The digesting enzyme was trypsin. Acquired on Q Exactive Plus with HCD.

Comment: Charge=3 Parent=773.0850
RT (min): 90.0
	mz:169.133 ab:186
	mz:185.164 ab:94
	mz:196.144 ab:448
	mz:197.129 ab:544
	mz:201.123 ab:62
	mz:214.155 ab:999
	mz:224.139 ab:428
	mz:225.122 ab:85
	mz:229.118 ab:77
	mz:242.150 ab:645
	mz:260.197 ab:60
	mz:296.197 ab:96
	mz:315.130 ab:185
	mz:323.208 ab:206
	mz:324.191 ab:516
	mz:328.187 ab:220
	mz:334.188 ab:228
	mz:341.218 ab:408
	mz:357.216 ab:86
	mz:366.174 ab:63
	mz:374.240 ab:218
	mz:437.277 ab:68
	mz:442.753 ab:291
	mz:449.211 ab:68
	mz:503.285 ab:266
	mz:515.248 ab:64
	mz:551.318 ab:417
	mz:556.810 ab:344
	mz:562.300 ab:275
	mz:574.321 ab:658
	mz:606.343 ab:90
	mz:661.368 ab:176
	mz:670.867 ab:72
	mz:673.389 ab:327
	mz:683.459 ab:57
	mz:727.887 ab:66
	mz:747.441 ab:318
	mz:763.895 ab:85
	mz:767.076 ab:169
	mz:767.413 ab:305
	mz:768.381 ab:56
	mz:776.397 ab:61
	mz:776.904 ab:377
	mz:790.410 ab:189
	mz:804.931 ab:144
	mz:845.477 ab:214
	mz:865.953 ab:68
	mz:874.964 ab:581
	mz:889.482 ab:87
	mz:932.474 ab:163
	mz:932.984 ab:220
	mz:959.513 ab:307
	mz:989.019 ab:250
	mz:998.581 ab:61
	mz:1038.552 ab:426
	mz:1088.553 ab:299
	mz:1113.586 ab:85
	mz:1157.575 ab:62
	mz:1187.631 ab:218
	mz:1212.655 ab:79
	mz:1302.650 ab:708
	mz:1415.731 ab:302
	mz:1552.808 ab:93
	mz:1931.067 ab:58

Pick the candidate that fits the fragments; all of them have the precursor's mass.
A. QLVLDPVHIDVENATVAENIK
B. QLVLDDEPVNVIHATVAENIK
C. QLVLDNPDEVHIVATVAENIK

Option: A; peptide: QLVLDPVHIDVENATVAENIK. How many b and y ions does each candidate match? 19 for A, 12 for B and 12 for C.

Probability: 99%
Fragment assignments: 260.197: y2 | 374.240: y3 | 503.285: y4 | 574.321: y5 | 673.389: y6 | 845.477: y8 | 959.513: y9 | 1088.553: y10 | 1187.631: y11 | 1302.650: y12 | 1415.731: y13 | 1552.808: y14 | 776.904: y14(2+) | 874.964: y16(2+) | 932.474: y17(2+) | 989.019: y18(2+) | 1038.552: y19(2+) | 242.150: b2 | 341.218: b3 | 357.216: y3-NH3 | 328.187: y6-H2O(2+) | 768.381: y14-NH3(2+) | 865.953: y16-H2O(2+) | 224.139: b2-H2O | 225.122: b2-NH3 | 323.208: b3-H2O | 324.191: b3-NH3 | 437.277: b4-NH3 | 551.318: b5-H2O | 747.441: b7-H2O | 442.753: b8-H2O(2+) | 998.581: b9-NH3 | 1113.586: b10-NH3 | 556.810: b10-H2O(2+) | 1212.655: b11-NH3 | 606.343: b11-H2O(2+) | 670.867: b12-H2O(2+) | 727.887: b13-H2O(2+) | 763.895: b14-NH3(2+) | 214.155: a2 | 767.076: parent-H2O(3+) | 767.413: parent-NH3(3+) | 169.133: internal-PV-CO | 197.129: internal-PV | 201.123: internal-TV | 229.118: internal-LD | 315.130: internal-ENA | 334.188: internal-PVH | 449.211: internal-DPVH | 562.300: internal-PVHID | 661.368: internal-PVHIDV | 932.984: y17(2+) iso1